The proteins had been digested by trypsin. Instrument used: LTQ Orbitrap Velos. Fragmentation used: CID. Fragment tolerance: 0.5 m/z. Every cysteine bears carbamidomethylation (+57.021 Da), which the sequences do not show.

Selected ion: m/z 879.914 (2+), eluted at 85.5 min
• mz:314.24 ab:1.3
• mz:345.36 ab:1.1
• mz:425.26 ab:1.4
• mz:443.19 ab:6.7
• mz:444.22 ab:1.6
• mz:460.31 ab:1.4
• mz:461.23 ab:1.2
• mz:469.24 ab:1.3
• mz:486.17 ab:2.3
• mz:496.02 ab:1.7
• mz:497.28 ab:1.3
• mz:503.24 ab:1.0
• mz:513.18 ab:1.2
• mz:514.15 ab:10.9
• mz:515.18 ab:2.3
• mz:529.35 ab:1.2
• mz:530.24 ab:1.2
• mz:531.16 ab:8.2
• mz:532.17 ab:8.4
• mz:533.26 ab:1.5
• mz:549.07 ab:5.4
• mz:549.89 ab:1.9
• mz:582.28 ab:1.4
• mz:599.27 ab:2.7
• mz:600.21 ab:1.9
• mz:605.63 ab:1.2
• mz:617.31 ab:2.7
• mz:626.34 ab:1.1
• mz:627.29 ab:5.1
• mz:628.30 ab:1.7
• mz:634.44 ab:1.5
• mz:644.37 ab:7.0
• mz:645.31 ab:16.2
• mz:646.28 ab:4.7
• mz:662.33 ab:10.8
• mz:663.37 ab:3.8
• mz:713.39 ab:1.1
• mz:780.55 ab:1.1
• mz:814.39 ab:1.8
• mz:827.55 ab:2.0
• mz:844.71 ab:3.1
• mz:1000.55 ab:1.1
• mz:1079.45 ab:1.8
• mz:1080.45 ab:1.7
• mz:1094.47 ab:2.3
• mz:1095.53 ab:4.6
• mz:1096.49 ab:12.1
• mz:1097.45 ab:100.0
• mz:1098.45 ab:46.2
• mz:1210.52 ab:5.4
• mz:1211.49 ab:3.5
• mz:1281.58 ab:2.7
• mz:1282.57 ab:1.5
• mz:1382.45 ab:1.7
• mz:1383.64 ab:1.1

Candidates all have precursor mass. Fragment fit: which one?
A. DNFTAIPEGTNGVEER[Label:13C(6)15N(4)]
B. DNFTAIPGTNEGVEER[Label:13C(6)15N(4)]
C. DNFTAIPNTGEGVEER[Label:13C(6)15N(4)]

Answer A: DNFTAIPEGTNGVEER[Label:13C(6)15N(4)].

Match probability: 99%
Ion assignments: y3 at 443.19, y3 13C at 444.22, b5-H2O at 531.16, b5-NH3 at 532.17, b5-NH3 13C at 533.26, y5 at 599.27, b6-H2O at 644.37, b6-NH3 at 645.31, b6-NH3 13C at 646.28, b6 at 662.33, b6 13C at 663.37, y7 at 814.39, y10 at 1097.45, y10 13C at 1098.45, y11 at 1210.52, y11 13C at 1211.49, y12 at 1281.58, y12 13C at 1282.57